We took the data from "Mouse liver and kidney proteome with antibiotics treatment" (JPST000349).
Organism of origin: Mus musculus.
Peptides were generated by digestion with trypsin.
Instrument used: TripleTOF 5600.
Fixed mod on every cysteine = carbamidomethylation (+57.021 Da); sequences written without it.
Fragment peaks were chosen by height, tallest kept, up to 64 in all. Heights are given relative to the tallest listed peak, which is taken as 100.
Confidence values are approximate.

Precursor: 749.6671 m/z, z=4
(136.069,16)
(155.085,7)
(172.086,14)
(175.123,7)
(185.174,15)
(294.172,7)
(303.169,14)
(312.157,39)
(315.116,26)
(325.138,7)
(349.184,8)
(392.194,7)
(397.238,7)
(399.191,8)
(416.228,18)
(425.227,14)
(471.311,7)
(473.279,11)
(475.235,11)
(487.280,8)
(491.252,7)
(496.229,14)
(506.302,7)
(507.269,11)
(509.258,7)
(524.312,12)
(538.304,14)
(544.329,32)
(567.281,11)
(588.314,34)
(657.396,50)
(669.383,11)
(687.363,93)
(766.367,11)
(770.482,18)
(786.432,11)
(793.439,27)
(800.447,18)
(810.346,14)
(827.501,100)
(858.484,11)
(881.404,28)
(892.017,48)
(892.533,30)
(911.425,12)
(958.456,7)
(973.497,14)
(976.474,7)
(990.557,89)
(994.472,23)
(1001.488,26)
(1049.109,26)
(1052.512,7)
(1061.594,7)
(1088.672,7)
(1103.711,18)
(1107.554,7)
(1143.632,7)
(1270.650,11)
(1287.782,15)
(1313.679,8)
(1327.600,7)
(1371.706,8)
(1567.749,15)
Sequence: IVPVDIYVPGCPPTAEALLYGILQLQR
Certainty: probable
Elemental formula: C139H223N33O38S | Precursor mass error: +4.7 ppm | Explained intensity: 42% | Bond coverage: 9 of 26 | Protein: NADH dehydrogenase [ubiquinone] iron-sulfur protein 7, mitochondrial (Ndufs7, Q9DC70) | Position in protein: 184-210
Ions assigned:
- y4, 544.33
- y5, 657.40
- y6, 770.48
- y7, 827.50
- y8, 990.56
- y11, 1287.78
- y16^2, 892.02
- b5, 524.31
- b7, 800.45
- y8-NH3^2, 487.28
- y14-NH3^2, 786.43
- b5-H2O, 506.30
- PVDIYV internal, 687.36